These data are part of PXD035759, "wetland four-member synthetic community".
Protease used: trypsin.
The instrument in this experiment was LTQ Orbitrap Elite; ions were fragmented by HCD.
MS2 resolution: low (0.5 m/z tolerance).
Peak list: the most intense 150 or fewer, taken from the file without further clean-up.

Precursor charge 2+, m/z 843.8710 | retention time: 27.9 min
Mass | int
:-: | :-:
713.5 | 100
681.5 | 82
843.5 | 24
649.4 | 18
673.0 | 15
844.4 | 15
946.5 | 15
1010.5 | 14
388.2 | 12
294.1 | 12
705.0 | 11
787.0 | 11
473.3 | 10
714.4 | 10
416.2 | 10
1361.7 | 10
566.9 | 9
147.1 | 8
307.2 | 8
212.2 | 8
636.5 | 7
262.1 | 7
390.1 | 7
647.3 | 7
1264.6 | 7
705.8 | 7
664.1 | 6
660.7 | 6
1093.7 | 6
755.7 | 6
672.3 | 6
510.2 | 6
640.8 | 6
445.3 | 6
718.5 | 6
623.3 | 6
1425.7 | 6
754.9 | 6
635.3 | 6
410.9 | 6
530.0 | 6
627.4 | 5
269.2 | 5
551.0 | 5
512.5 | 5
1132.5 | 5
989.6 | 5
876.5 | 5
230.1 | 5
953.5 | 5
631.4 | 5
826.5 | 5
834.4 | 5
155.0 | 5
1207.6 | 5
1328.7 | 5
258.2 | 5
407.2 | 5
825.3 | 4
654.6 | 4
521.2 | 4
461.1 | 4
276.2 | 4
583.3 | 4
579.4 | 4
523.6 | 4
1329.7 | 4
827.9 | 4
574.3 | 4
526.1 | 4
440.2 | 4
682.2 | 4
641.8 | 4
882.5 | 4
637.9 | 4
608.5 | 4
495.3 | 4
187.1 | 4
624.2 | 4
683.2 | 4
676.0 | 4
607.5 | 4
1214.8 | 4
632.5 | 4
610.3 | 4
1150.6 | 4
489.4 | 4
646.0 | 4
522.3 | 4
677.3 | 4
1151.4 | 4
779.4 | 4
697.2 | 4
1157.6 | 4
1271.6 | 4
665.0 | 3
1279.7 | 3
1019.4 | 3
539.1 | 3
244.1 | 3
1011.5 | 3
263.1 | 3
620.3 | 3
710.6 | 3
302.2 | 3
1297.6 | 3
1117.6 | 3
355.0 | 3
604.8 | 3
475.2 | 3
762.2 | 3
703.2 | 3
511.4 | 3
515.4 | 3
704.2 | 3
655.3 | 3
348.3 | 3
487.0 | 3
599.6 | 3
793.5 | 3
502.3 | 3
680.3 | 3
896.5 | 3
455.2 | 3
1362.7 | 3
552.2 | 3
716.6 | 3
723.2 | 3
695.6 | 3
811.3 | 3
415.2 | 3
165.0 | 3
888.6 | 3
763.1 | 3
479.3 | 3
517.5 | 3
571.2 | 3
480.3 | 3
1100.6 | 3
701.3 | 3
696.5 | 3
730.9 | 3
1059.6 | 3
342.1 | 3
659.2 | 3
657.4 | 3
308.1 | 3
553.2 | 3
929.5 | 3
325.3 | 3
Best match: GGFPGGGFGGNM[Oxidation]NNLM[Oxidation]K - firm
Mods: oxidation on M12 and oxidation on M16
Elemental formula: C71H107N21O23S2
Monoisotopic mass: 1685.7290 Da
Backbone bonds with an ion: 13 of 16
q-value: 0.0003
Fragment matches:
713.5,y14^2
1010.5,y9
388.2,a5
294.1,y2
787.0,y15^2
473.3,b6
416.2,b5
147.1,y1
262.1,b3
445.3,a6
1425.7,y14
635.3,y5
953.5,y8
1328.7,y13
407.2,y3
276.2,y2-H2O
1329.7,y13 isotope
677.3,b8
1157.6,y10
1271.6,y12
244.1,b3-H2O
1011.5,y9 isotope
502.3,a7
896.5,y7
455.2,b6-H2O